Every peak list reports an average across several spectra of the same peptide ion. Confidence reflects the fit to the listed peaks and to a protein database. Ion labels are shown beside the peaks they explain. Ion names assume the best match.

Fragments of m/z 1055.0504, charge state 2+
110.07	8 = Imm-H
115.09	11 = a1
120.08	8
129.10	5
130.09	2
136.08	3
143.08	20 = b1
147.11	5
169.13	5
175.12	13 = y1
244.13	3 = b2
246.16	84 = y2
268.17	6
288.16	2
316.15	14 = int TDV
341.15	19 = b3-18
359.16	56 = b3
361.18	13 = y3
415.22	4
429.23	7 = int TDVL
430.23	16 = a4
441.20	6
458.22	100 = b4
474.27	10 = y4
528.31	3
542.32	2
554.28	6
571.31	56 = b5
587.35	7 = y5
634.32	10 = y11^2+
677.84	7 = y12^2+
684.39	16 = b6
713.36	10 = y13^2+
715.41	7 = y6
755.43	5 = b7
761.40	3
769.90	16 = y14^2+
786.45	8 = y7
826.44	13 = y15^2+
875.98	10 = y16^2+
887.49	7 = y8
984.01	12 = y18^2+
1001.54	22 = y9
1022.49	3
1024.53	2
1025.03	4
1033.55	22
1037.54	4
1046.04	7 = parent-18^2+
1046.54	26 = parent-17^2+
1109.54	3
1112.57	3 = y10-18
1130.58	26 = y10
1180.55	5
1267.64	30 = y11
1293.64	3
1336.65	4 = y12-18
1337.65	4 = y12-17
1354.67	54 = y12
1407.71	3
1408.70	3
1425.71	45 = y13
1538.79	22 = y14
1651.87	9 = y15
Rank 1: [Carbamyl]-VTDVLLASHENTAQIIDAR (confidence 99%)
Elemental formula: C89H149N27O32
Explained intensity: 88%
Bond coverage: 18 of 18
Residues the ladder does not order: none

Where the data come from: Material from Escherichia coli was analysed. The method of fragmentation was HCD.